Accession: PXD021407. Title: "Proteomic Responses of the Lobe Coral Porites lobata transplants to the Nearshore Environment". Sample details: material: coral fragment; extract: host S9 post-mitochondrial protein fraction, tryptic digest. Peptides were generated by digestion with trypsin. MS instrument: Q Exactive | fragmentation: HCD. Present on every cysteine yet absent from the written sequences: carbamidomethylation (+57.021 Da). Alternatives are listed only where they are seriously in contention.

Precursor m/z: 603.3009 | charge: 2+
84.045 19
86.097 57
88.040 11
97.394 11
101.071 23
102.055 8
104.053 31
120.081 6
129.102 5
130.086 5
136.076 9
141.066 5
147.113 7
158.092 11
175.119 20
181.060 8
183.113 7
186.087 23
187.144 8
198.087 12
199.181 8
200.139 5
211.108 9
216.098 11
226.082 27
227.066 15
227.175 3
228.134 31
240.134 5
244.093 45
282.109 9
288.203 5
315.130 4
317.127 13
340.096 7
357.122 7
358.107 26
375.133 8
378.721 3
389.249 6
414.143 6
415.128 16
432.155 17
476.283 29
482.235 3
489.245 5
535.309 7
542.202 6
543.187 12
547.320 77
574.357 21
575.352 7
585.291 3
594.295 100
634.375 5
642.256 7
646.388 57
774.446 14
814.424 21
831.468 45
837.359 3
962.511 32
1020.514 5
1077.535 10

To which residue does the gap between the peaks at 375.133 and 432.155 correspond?
A difference of 57.022 is observed; it matches glycine (G), residue mass 57.021.

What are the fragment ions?
84.045 is immonium Q-NH3, 86.097 is immonium L/I, 88.040 is immonium D, 101.071 is a1, 104.053 is immonium M, 158.092 is y1-NH3, 175.119 is y1, 186.087 is internal GQ, 200.139 is internal QV-CO, 216.098 is a2, 226.082 is b2-H2O, 227.066 is b2-NH3, 228.134 is internal QV, 244.093 is b2, 288.203 is y2, 317.127 is internal MGQ, 357.122 is b3-H2O, 358.107 is b3-NH3, 375.133 is b3, 378.721 is y7-H2O(2+), 389.249 is y3, 414.143 is b4-H2O, 415.128 is b4-NH3, 432.155 is b4, 476.283 is y4, 542.202 is b5-H2O, 543.187 is b5-NH3, 547.320 is y5, 594.295 is parent-H2O(2+), 642.256 is b6-NH3, 646.388 is y6, 774.446 is y7, 831.468 is y8, 962.511 is y9, 1077.535 is y10

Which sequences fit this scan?
QDMGQVASTLR
Estimated confidence: high

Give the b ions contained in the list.
b2, b3 and b4.

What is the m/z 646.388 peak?
It is y6 at m/z 646.388: the last 6 residues (VASTLR), charge 1+.

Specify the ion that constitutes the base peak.
m/z 594.295: parent-H2O(2+), the whole peptide after loss of water.